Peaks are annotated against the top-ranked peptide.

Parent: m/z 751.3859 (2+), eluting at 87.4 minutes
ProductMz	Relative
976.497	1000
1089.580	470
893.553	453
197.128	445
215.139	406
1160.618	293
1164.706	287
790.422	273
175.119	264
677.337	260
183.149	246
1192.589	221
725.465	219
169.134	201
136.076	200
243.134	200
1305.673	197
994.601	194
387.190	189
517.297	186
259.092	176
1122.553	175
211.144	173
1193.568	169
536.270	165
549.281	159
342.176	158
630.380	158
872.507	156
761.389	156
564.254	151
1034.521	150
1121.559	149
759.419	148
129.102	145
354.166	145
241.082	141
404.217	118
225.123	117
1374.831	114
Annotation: 404.217 -> y3 | 517.297 -> y4 | 630.380 -> y5 | 759.419 -> y6 | 872.507 -> y7 | 243.134 -> b2 | 129.102 -> y1-H2O | 387.190 -> y3-NH3 | 225.123 -> b2-H2O | 354.166 -> b3-H2O | 215.139 -> a2
Match: ELEEELELLQEK (almost certain, 99%)
Modifications: none
Molecular formula: C65H108N14O26
Explained intensity: 21%
Cleavages seen: 6 of 11
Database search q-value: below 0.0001
From protein: Dynein regulatory complex subunit 4 (g.20179, A0A1B6GAD7)
Protein positions: 129-140
Order taken from the database: E1-L2, Q10-K12
Probably mixed in: VPLASGSLIDLTC[Carbamidomethyl]R [z=2] - 175.119 -> y1 | 197.128 -> b2 | 549.281 -> y4 | 1034.521 -> y9 | 1121.559 -> y10 | 1192.589 -> y11 | 1305.673 -> y12

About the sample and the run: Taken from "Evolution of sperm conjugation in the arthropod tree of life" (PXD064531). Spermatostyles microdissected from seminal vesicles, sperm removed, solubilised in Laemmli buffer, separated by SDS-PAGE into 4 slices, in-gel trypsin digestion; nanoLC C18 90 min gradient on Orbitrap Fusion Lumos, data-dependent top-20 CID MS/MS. Experimental condition: organism: Cuerna striata; material: spermatostyles (pooled from several males); extract: SDS-PAGE gel slice, in-gel tryptic digest; fraction: gel slice 3. Digested with trypsin. The experiment used Orbitrap Fusion Lumos as its mass spectrometer.